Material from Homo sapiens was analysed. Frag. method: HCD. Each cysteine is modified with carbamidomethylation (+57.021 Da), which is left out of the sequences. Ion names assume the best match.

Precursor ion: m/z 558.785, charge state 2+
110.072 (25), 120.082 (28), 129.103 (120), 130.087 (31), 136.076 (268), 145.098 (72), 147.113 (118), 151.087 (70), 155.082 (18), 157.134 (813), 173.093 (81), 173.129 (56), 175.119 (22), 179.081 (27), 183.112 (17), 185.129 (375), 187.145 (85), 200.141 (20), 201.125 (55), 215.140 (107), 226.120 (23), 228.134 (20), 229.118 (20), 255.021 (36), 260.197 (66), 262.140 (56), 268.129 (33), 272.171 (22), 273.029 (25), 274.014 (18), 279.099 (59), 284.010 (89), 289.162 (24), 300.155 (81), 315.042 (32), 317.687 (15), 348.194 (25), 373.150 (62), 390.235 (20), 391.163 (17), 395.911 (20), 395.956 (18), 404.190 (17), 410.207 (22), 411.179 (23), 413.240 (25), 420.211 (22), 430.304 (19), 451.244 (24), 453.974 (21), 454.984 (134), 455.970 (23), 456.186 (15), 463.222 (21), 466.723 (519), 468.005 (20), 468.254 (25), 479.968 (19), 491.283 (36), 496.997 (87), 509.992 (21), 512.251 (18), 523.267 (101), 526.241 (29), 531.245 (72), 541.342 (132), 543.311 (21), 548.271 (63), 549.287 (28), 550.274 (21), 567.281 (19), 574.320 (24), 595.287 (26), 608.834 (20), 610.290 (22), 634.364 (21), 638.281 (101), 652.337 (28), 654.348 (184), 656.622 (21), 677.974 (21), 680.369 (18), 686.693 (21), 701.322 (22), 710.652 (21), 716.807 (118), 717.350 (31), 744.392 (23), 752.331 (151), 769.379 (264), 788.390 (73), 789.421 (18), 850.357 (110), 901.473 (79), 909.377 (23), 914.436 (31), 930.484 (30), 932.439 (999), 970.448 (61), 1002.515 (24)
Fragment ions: y1 at 147.113; y2 at 262.140; y3 at 390.235; y4 at 491.283; y5 at 654.348; y6 at 769.379; y7 at 932.439; y7²⁺ at 466.723; y8²⁺ at 523.267; b2 at 185.129; b3 at 348.194; b4 at 463.222; b8 at 970.448; y1-H2O at 129.103; y1-NH3 at 130.087; y7-H2O at 914.436; a2 at 157.134; prec-NH3²⁺ at 550.274; internal YD at 279.099; Y immonium at 136.076
Hits:
* AIYDYTKDK 99%
PTMs: none | Chemical formula: C51H77N11O17 | Calculated mass: 1115.5499 Da | Matched intensity: 56% | Cleavages seen: 8 of 8 | Neutral mass: 1115.555 Da | Order not shown by the fragments: none